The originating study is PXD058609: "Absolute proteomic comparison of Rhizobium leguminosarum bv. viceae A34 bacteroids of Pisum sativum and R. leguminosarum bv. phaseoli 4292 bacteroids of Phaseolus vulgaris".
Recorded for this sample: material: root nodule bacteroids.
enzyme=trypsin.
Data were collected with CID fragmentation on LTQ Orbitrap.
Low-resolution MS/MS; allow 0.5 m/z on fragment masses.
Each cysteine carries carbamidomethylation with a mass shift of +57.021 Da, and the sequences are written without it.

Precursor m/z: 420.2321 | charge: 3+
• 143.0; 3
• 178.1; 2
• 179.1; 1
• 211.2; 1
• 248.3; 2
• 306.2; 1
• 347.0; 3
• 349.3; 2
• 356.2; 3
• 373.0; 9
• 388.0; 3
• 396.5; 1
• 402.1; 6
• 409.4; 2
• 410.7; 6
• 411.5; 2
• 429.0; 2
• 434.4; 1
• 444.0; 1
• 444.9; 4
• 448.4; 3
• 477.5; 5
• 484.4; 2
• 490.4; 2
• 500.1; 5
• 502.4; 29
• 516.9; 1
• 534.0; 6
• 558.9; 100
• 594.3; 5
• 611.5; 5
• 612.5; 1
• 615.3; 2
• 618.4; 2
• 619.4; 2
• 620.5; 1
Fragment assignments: y8(2+) (444.9) | y9(2+) (502.4) | y10(2+) (558.9) | y10(3+) (373.0) | y11(2+) (594.3) | b2 (143.0)
Candidate sequences:
1. AAIDAINRGETK - confident, 99%
Mods: none
Explained intensity: 66%
Neutral mass: 1257.674 Da